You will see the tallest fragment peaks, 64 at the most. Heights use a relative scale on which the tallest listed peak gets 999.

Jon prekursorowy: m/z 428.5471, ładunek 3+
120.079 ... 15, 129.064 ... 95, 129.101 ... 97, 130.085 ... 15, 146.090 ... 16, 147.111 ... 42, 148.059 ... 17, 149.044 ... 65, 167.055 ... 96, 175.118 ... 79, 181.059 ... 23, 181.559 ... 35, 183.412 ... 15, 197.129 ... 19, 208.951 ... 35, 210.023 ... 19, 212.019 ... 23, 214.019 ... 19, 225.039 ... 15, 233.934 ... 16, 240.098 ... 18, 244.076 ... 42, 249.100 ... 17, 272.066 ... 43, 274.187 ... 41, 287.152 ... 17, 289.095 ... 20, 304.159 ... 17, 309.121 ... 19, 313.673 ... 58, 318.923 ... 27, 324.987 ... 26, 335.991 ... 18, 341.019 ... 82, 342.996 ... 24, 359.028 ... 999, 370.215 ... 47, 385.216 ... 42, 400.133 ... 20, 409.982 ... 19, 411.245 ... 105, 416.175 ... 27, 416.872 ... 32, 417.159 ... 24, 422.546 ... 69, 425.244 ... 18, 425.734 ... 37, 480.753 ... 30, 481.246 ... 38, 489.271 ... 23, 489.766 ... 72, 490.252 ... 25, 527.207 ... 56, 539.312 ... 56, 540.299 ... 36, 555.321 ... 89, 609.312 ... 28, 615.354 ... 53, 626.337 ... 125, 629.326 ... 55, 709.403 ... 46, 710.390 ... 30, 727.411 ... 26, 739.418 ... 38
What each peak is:
y1+ +R 175.12
y2+ +V 274.19
y3+ +H 411.25
y4+ +Q 539.31
y5+ +S 626.34
y5++ 313.67
y6+ +L 739.42
y6++ 370.22
b2+ +QC[Carbamidomethyl] 289.10
b3+ +Q 417.16
y5-NH3+ 609.31
y7-H2O++ 425.24
y7-NH3++ 425.73
y8-H2O++ 489.27
y8-NH3++ 489.77
b2-NH3+ 272.07
b3-NH3+ 400.13
b4-H2O+ 527.21
precursor-H2O+++ 422.55
Possible peptides:
1) QC[Carbamidomethyl]QQLSQHVR, very strong
Elemental formula: C51H86N20O17S
Error: -0.5 ppm
Share of listed intensity explained: 28%
Protein: Mucin-17 (MUC17, Q685J3)
Precursor neutral mass: 1282.619 Da

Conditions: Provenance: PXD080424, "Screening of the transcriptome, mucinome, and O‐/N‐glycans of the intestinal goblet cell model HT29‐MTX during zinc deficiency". The sample derives from Homo sapiens. Enzyme: trypsin. Setup: Orbitrap Eclipse, HCD.